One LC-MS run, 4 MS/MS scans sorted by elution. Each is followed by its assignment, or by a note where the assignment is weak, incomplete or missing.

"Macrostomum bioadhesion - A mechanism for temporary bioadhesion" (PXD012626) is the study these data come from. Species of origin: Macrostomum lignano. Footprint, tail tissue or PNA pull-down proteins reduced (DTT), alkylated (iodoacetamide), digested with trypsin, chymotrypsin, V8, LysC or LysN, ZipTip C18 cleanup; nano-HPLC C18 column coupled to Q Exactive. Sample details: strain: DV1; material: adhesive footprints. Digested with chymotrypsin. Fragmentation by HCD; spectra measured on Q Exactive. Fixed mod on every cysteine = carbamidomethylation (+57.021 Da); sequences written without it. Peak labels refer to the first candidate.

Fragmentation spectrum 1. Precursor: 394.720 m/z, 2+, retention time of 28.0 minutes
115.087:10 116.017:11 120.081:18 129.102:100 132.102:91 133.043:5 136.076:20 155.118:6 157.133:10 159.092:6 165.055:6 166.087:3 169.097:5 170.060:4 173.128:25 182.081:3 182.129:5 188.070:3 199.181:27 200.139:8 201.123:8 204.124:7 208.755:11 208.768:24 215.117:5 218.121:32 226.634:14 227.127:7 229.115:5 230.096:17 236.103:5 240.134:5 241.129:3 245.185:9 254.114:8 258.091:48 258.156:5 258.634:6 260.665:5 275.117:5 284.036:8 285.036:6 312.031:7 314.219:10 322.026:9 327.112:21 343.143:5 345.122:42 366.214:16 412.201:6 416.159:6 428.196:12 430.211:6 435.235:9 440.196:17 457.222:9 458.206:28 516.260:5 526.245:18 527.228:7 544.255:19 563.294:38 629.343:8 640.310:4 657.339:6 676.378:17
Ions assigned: 132.102 (y1); 245.185 (y2); 200.139 (b2); 457.222 (b4); 229.115 (b4^2); 544.255 (b5); 657.339 (b6); 182.129 (b2-H2O); 440.196 (b4-NH3); 526.245 (b5-H2O); 527.228 (b5-NH3); 640.310 (b6-NH3); 516.260 (a5); 629.343 (a6); 327.112 (int PCS-H2O); 345.122 (int PCS); 416.159 (int APCS); 458.206 (int PCSL); 133.043 (Imm-C(cam))
Peptide call: KAPCSLL
Reliability: 70%

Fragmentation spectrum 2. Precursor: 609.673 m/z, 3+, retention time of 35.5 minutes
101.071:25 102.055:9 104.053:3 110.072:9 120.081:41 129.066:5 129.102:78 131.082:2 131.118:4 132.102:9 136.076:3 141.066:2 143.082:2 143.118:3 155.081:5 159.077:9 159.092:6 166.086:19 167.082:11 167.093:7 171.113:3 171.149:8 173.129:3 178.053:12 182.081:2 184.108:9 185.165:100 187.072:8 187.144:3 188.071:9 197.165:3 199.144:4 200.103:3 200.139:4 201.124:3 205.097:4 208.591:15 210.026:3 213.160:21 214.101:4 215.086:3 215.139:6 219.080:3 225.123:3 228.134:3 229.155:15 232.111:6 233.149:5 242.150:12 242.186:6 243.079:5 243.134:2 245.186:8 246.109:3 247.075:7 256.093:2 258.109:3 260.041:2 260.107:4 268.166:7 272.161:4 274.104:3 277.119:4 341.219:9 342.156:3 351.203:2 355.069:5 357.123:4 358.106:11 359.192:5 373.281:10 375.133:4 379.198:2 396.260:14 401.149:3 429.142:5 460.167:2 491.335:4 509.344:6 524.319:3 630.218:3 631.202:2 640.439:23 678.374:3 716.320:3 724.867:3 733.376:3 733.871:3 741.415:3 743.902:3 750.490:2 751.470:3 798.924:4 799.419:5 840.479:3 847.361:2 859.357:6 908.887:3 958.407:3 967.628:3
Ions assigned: 132.102 (y1); 245.186 (y2); 373.281 (y3); 187.144 (y3^2); 640.439 (y6); 967.628 (y9); 678.374 (y13^2); 743.902 (y14^2); 213.160 (b2); 341.219 (b3); 751.470 (y7-NH3); 798.924 (y15-H2O^2); 799.419 (y15-NH3^2); 185.165 (a2); 256.093 (int DAS-H2O); 268.166 (int PGL); 274.104 (int DAS); 375.133 (int QMD); 396.260 (int PGLK); 509.344 (int PGLKL); 101.071 (Imm-Q); 104.053 (Imm-M)
Peptide call: VIQMDASDAKQPGLKLL
Reliability: 98%
Stretches of unproven order: V1-I2, D5-D8, A9-Q11, P12-L14

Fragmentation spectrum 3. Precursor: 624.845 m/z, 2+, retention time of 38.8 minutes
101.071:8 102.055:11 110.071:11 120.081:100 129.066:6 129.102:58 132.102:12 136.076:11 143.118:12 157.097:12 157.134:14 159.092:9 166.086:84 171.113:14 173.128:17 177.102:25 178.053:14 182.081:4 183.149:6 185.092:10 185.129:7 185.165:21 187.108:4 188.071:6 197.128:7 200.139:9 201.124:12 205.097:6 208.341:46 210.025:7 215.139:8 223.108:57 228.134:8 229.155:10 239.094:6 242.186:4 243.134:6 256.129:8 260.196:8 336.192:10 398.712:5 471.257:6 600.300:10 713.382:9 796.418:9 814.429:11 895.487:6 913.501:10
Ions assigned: 166.086 (y1); 223.108 (y2); 336.192 (y3); 228.134 (b2); 471.257 (b4); 600.300 (b5); 713.382 (b6); 814.429 (b7); 913.501 (b8); 205.097 (y2-H2O); 796.418 (b7-H2O); 398.712 (b7-H2O^2); 895.487 (b8-H2O); 200.139 (a2); 143.118 (int IG-CO); 171.113 (int IG); 173.128 (int TV-CO); 197.128 (int IT-H2O); 201.124 (int TV); 215.139 (int IT); 243.134 (int EI); 102.055 (Imm-E); 120.081 (Imm-F)
Peptide call: INDKEITVIGF
Reliability: 99%
Stretches of unproven order: I1-N2, D3-K4

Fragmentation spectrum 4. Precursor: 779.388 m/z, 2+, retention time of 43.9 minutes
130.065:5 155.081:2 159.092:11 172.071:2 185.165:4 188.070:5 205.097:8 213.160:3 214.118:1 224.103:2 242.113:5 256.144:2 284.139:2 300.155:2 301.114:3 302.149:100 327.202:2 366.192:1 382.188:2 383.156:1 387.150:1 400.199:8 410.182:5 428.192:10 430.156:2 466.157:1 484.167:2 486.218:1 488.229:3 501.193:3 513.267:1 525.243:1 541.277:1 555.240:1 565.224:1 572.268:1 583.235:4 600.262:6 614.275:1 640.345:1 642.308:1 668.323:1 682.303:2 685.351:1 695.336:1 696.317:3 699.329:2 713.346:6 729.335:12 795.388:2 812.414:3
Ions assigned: none made
Peptide call: none found